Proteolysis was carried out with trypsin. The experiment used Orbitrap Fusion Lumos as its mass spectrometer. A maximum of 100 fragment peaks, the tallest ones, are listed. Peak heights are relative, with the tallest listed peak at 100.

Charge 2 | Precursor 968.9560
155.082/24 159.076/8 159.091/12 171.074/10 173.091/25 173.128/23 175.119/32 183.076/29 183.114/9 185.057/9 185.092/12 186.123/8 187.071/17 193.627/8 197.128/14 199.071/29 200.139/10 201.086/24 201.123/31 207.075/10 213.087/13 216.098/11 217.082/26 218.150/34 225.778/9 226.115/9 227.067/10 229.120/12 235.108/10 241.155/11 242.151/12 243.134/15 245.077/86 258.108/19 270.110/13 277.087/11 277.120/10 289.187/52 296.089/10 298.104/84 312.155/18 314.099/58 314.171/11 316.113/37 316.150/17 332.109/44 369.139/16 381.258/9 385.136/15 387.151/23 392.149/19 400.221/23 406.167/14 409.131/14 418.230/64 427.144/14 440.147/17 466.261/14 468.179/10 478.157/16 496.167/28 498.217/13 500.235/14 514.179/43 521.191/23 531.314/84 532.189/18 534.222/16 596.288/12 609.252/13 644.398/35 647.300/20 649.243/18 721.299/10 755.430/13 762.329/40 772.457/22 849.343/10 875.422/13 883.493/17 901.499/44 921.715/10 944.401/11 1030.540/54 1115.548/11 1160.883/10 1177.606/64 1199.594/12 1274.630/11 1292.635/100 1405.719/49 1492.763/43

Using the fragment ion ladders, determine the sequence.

The precursor sits at m/z 968.9560 with charge 2+, so the neutral mass is 1935.897 Da.

y ions in order from the C-terminus, measured from water plus a proton (19.018):
y2 218.150: +199.132 = maybe A + K; order not shown
y3 289.187: +71.037 = A
y4 418.230: +129.043 = E
y5 531.314: +113.084 = L/I
y6 644.398: +113.084 = L/I
y7 772.457: +128.059 = Q
y8 901.499: +129.042 = E
y9 1030.540: +129.041 = E
y10 1177.606: +147.066 = F
y11 1292.635: +115.029 = a mass that would fit D
y12 1405.719: +113.084 = L/I
y13 1492.763: +87.044 = S
Last y ion to MH+: 444.14 = an unassigned stretch

b ladder (N-terminus first), start = proton (1.007):
b2 201.086: +200.079 = maybe A + E; order not shown
b3 316.113: +115.027 = D
b5 532.189: +216.076 = maybe D + T, or E + S; order not shown

Between the cleavages of b 316.113 and y 1492.763, by the precursor mass: 129.04 = E

Sequence with mass gaps: [200.079 Da]DESL[115.029 Da]FEEQLLEA[199.132 Da]. Mass does not tell L from I, so L stands for either.

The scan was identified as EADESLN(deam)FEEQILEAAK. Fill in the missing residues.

The gap of 200.079 is EA, calculated 200.080.
The gap of 115.029 is N(deam), calculated 115.027.
The gap of 199.132 is AK, calculated 199.132.
The whole peptide comes to 1935.895 Da, against 1935.897 measured.

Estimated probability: 0.99
Ion assignments: 218.150 (y2) | 289.187 (y3) | 418.230 (y4) | 531.314 (y5) | 644.398 (y6) | 772.457 (y7) | 901.499 (y8) | 1030.540 (y9) | 1177.606 (y10) | 1292.635 (y11) | 1405.719 (y12) | 1492.763 (y13) | 201.086 (b2) | 316.113 (b3) | 532.189 (b5) | 200.139 (y2-H2O) | 201.123 (y2-NH3) | 400.221 (y4-H2O) | 755.430 (y7-NH3) | 883.493 (y8-H2O) | 1274.630 (y11-H2O) | 183.076 (b2-H2O) | 298.104 (b3-H2O) | 427.144 (b4-H2O) | 514.179 (b5-H2O) | 173.091 (a2) | 159.076 (AD-CO internal) | 187.071 (AD internal) | 199.071 (ES-H2O internal) | 217.082 (ES internal) | 227.067 (DE-H2O internal) | 229.120 (LN(deam) internal) | 242.151 (QI internal) | 243.134 (LE internal) | 245.077 (DE internal) | 258.108 (EQ internal) | 277.120 (FE internal) | 314.099 (DES-H2O internal) | 314.171 (LEA internal) | 316.150 (SLN(deam) internal) | 332.109 (DES internal) | 369.139 (EEQ-H2O internal) | 387.151 (EEQ internal) | 500.235 (EEQI internal) | 521.191 (N(deam)FEE internal) | 534.222 (FEEQ internal)